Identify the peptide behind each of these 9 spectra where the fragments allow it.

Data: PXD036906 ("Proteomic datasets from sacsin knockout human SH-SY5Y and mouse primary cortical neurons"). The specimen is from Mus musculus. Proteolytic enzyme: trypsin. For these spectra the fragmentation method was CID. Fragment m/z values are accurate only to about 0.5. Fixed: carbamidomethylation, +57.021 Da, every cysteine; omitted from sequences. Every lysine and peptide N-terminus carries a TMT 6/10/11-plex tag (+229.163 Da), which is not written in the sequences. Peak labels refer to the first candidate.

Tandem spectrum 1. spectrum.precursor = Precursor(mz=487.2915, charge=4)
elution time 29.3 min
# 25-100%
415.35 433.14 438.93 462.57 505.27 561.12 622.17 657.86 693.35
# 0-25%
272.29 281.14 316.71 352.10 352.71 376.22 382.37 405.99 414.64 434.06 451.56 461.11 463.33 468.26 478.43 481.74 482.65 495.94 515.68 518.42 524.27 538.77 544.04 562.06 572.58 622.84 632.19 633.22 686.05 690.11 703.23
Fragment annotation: 561.12 [y4]; 281.14 [y4++]; 632.19 [y5]; 316.71 [y5++]; 703.23 [y6]; 622.84 [b9++]; 657.86 [b10++]; 693.35 [b11++ or b5-H3PO4]; 462.57 [prec-H3PO4++++]; 562.06 [y4 M+1]; 633.22 [y5 M+1]
Top candidate: LPS[+79.9663]LALLLLAAWTVR - weak

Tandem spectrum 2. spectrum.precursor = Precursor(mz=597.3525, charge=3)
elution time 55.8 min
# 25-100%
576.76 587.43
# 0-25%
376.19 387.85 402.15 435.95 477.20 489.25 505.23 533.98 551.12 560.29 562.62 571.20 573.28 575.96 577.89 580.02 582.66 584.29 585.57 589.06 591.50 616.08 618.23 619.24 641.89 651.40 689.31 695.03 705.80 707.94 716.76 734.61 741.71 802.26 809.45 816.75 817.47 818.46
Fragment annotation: 376.19 [y1]; 560.29 [y3]; 689.31 [y4]; 695.03 [y10++]; 402.15 [b2]; 618.23 [b4]; 616.08 [b9++]; 651.40 [b10++]; 707.94 [b11++]; 591.50 [prec-H2O+++]; 619.24 [b4 M+1]
Top candidate: GDTDRLTLEALK - strong
PTMs: only the fixed ones; Theoretical neutral mass: 1789.0351 Da; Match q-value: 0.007; Source protein: Arpin (Arpin, Q9D0A3); Location: 106-117; Order not fixed by the main ion series: G1-D2, T3-D4, R5-L8

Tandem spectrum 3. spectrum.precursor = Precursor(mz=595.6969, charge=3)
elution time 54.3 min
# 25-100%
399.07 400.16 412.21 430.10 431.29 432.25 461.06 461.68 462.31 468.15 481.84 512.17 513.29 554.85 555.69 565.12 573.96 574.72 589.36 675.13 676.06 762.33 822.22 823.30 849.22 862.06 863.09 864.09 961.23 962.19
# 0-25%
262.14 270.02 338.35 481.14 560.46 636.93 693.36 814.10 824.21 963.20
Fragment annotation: none
Top candidate: no peptide assigned

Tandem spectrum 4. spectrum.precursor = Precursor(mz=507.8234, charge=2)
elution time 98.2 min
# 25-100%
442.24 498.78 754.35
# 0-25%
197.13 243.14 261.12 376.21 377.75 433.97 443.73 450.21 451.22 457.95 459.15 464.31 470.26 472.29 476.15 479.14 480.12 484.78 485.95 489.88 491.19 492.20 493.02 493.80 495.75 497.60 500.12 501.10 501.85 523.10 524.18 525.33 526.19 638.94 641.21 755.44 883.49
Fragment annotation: 261.12 [y2]; 641.21 [b4]; 754.35 [b5]; 883.49 [b6]; 243.14 [y2-H2O]; 498.78 [prec-H2O++]; 755.44 [b5 M+1]
Top candidate: LANILEL - very weak

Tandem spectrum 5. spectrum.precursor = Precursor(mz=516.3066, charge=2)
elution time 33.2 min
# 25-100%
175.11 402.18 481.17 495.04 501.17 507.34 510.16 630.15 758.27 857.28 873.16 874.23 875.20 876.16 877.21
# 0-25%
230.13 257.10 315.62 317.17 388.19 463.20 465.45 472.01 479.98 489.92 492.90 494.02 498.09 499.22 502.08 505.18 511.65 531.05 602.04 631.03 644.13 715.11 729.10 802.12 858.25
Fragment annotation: 175.11 [y1]; 402.18 [y3]; 531.05 [y4]; 644.13 [y5]; 715.11 [y6]; 317.17 [b1]; 388.19 [b2]; 501.17 [b3]; 630.15 [b4]; 758.27 [b5]; 857.28 [b6]; 257.10 [y2-NH3 or y4-H2O++]; 507.34 [prec-H2O++]; 502.08 [b3 M+1]; 631.03 [b4 M+1]; 858.25 [b6 M+1]
Top candidate: SAIEQVR - strong
PTMs: only the fixed ones; Theoretical neutral mass: 1030.5974 Da; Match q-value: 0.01; Source protein: General transcription factor 3C polypeptide 1 (Gtf3c1, Q8K284); Location: 705-711; Order not fixed by the main ion series: none

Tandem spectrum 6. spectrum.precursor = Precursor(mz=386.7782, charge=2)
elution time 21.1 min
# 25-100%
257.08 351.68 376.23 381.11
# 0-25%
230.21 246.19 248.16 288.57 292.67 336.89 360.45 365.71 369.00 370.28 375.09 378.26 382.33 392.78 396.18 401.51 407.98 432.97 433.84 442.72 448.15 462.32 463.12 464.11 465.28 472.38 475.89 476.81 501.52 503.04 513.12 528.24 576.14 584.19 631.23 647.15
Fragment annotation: none
Top candidate: no reliable match

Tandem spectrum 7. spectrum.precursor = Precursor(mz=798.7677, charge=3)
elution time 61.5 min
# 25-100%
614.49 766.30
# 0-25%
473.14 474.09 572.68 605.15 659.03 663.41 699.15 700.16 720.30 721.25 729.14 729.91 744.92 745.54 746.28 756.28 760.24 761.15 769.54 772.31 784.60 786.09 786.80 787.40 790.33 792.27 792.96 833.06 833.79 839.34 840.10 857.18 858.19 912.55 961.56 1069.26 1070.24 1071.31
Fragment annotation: 473.14 [y2]; 699.15 [y4]; 786.09 [y5]; 857.18 [y6]; 1069.26 [y8]; 572.68 [b8++]; 769.54 [b11++]; 614.49 [b9-H3PO4++]; 720.30 [b11-H3PO4++]; 760.24 [b11-H2O++]; 756.28 [b12-H3PO4++]; 766.30 [prec-H3PO4+++]; 792.96 [prec-H2O+++]; 474.09 [y2 M+1]; 700.16 [y4 M+1]; 858.19 [y6 M+1]; 1070.24 [y8 M+1]
Top candidate: TASAVAGKT[+79.9663]PDASPEPK - strong
PTMs: phosphorylation on T9; Theoretical neutral mass: 2393.2812 Da; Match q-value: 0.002; Source protein: 26S proteasome non-ATPase regulatory subunit 1 (Psmd1, Q3TXS7); Location: 303-319; Order not fixed by the main ion series: T1-K8, P10-D11, P14-E15, P16-K17

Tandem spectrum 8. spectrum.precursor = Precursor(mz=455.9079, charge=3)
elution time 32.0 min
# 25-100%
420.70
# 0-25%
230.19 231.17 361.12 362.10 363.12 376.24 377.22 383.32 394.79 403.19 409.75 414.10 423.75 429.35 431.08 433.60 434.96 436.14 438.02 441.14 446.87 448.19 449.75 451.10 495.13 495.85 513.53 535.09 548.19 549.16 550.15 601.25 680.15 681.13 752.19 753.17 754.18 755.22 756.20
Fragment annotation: none
Top candidate: no peptide assigned

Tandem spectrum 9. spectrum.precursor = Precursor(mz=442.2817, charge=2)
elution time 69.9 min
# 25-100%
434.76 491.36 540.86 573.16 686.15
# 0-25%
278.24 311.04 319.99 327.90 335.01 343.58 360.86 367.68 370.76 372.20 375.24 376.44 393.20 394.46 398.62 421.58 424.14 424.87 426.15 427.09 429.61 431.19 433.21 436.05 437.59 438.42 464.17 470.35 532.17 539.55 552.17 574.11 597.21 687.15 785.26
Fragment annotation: none
Top candidate: none found